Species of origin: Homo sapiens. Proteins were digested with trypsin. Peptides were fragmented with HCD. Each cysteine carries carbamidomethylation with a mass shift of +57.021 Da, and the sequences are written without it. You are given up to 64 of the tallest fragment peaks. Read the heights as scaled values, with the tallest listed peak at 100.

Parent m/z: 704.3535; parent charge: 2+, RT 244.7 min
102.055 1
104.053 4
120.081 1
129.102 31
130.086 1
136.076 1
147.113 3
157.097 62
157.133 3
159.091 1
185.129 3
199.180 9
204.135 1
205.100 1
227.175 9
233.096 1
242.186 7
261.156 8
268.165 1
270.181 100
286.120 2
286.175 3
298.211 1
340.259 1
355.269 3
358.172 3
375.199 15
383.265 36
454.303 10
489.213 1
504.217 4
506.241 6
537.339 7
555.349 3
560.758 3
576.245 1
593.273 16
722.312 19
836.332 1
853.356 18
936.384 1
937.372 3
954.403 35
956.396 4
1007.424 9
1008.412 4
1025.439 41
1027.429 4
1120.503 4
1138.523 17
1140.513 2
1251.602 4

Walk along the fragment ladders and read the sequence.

For the precursor at m/z 704.3535 in charge state 2+, the neutral mass is 1406.692 Da.

With water plus a proton (19.018) as the starting point, the y ladder from the C-terminus reads:
y1 147.113: +128.095 = K
y2 204.135: +57.022 = G
y3 261.156: +57.021 = G
y4 375.199: +114.043 = N
y5 506.241: +131.042 = M
y6 593.273: +87.032 = S
y7 722.312: +129.039 = E
y8 853.356: +131.044 = M
y9 954.403: +101.047 = T
y10 1025.439: +71.036 = A
y11 1138.523: +113.084 = L/I
y12 1251.602: +113.079 = L/I
Between the last y ion and the whole peptide (MH+): 156.10 = a mass that would fit R, or G + V

b ions read from the N-terminal end; the starting point is a proton (1.007):
b? 157.097: +156.090 = a mass that would fit R, or G + V
b? 270.181: +113.084 = L/I
b? 383.265: +113.084 = L/I
b? 454.303: +71.038 = A
b? 555.349: +101.046 = T

That gives (156.090 Da)LLATMESMNGGK; these steps do not settle the rest. Mass does not tell L from I, so L stands for either.

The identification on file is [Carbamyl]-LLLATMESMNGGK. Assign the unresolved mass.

- [Carbamyl]-L: calculated 156.090, observed 156.090
Peptide mass: 1406.690 Da (calculated).

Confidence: 99%
Ions assigned:
270.181,b2
157.097,b1
1025.439,y10
383.265,b3
954.403,y9
129.102,a1
722.312,y7
853.356,y8
1138.523,y11
593.273,y6
375.199,y4
454.303,b4
199.180,int. LL-CO
227.175,int. LL
1007.424,y10-H2O
261.156,y3
537.339,b5-H2O
242.186,a2
506.241,y5
504.217,y10-H2O^2
1008.412,y10-NH3
1120.503,y11-H2O
1251.602,y12
104.053,imm(M)
185.129,int. LA
555.349,b5
355.269,a3
358.172,y4-NH3
147.113,y1
937.372,y9-NH3
157.133,int. LA-CO
286.175,int. LAT
560.758,y11-H2O^2
298.211,int. LLA
102.055,imm(E)
204.135,y2
836.332,y8-NH3
268.165,int. LAT-H2O
489.213,y5-NH3
576.245,y6-NH3
205.100,int. TM-CO
936.384,y9-H2O
233.096,int. TM
130.086,y1-NH3